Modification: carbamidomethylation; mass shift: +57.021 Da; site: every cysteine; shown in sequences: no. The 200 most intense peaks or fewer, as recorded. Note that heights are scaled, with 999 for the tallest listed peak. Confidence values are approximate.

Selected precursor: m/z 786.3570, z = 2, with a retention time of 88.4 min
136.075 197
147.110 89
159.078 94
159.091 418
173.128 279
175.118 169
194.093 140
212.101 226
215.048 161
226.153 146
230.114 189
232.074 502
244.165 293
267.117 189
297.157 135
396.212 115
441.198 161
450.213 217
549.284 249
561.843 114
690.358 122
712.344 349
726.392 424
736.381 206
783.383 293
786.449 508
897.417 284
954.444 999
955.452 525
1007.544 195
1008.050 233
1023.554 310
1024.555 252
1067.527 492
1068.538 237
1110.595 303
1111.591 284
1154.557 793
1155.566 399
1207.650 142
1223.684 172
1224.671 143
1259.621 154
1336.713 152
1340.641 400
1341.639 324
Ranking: {"ACWSLGNAYVSMGR": "confident, 99%"}
Modifications: only the fixed ones; Chemical formula: C67H102N20O20S2; Calculated mass: 1570.7021 Da; Precursor mass error: -1.7 ppm; Organism: Homo sapiens; Measured neutral mass: 1570.699 Da; Residues whose order the peaks leave open: A1-C2, S11-G13
Identified fragments: immonium Y 136.075, immonium W 159.091, y1 175.118, b2 232.074, y4 450.213, y5 549.284, y6 712.344, y7 783.383, y8 897.417, y9 954.444, y9+i 955.452, y10 1067.527, y10+i 1068.538, y11 1154.557, y11+i 1155.566, y12 1340.641, y12+i 1341.639

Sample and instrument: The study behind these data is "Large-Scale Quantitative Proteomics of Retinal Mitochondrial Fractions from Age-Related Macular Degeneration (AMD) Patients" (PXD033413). Sample source (organism): Homo sapiens. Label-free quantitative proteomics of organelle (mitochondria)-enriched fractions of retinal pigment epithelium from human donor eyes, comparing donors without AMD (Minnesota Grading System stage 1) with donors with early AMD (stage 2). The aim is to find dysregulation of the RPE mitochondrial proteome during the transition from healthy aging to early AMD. Sample details: material: retinal pigment epithelium, organelle-enriched fraction; clinical group: no AMD (Minnesota Grading System stage 1). The proteins were cleaved with trypsin. Spectra from Orbitrap Fusion Lumos.